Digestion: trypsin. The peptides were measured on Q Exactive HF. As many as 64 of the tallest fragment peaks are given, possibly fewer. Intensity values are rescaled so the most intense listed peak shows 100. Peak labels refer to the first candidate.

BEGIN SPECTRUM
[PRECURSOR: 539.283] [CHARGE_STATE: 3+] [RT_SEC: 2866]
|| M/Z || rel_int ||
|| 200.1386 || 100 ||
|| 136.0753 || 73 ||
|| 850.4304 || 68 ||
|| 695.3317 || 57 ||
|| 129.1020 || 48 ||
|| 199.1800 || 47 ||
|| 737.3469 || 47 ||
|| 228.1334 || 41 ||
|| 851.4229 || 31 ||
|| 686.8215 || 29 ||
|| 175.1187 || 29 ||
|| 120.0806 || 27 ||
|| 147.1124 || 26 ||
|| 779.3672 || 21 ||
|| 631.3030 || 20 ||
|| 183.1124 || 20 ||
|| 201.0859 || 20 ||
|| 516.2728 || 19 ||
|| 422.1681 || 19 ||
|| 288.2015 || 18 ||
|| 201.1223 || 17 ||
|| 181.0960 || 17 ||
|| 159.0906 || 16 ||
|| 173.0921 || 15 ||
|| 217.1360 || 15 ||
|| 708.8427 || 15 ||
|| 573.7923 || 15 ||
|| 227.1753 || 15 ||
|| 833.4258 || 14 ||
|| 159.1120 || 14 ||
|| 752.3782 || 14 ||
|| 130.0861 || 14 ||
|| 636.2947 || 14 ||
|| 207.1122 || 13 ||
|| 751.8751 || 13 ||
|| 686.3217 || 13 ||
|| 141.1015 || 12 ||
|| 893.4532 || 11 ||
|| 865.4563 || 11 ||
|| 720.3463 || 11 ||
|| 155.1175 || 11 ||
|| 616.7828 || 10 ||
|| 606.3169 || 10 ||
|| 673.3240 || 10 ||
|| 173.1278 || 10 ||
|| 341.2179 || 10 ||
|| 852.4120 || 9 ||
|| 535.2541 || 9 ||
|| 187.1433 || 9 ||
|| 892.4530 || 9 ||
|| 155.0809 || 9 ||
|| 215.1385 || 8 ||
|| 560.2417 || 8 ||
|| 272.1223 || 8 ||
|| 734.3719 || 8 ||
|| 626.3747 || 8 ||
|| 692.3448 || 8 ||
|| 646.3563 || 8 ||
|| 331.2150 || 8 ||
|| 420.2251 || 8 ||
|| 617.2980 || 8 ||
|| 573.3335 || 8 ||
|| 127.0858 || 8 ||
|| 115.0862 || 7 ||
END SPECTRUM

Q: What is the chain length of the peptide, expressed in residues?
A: 13 residues.

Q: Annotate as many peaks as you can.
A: y1 = 175.1187; a2 = 199.1800; b2 = 227.1753; y2 = 288.2015; y8(2+) = 516.2728; y9(2+) = 573.7923; y10(2+) = 631.3030; y11-H2O(2+) = 686.3217; y11-NH3(2+) = 686.8215; y11(2+) = 695.3317; y12(2+) = 751.8751; y12(2+) iso1 = 752.3782

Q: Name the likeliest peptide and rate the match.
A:
  LLQDDLESERELR | high

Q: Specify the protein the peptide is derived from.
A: Paramyosin (100114679, A0A7M7H8N9), residues 45 to 57.

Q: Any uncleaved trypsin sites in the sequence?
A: The count is 1, after R10.

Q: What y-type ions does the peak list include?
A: y1, y2, y8, y9, y10, y11 and y12.